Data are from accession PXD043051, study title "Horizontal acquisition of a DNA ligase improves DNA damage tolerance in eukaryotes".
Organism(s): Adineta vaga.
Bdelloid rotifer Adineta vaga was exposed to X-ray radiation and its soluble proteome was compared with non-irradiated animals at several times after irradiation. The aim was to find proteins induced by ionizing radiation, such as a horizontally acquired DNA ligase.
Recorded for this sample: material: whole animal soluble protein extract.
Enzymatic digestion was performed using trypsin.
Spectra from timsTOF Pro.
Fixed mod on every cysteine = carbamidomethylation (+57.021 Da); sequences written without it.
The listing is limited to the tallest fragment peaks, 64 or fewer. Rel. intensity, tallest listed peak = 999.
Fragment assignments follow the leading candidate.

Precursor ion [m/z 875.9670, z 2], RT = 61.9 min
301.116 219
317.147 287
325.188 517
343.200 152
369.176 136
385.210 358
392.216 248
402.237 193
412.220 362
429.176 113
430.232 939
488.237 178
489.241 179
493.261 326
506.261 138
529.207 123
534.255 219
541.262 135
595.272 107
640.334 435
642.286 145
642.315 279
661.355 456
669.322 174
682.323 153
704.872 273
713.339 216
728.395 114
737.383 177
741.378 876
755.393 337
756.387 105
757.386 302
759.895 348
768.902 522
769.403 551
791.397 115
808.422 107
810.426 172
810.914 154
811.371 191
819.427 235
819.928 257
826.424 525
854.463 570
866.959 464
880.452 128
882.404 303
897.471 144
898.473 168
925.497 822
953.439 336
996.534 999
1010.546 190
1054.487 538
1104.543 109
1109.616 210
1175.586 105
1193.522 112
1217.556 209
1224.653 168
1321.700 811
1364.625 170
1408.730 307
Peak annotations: 392.216 y4; 493.261 y5 +T; 640.334 y6 +F; 741.378 y7 +T; 854.463 y8 +I; 925.497 y9 +A; 996.534 y10 +A; 1109.616 y11 +L; 1224.653 y12 +N(deam); 1321.700 y13 +P; 661.355 y13^2+; 1408.730 y14 +S; 704.872 y14^2+; 768.902 y15^2+ +Q; 819.427 y16^2+ +T; 343.200 b3 +ITQ; 430.232 b4 +S; 642.315 b6 +PN(deam); 755.393 b7 +L; 826.424 b8 +A; 897.471 b9 +A; 1010.546 b10 +I; 759.895 y15-H2O^2+; 810.426 y16-H2O^2+; 810.914 y16-NH3^2+; 325.188 b3-H2O; 412.220 b4-H2O; 737.383 b7-H2O; 808.422 b8-H2O; 880.452 b9-NH3; 402.237 a4; 866.959 parent-H2O^2+; 317.147 internal TQS; 769.403 y15^2+ M+1; 819.928 y16^2+ M+1
Assignment: ITQSPN(deam)LAAITFTGSTK
Match probability: 99%
Also possible: none found
Modifications: deamidation on N6; Error: +2.6 ppm; Bond coverage: 13 of 16; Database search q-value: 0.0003; Observed mass: 1749.919 Da; Order not shown by the fragments: G14-K17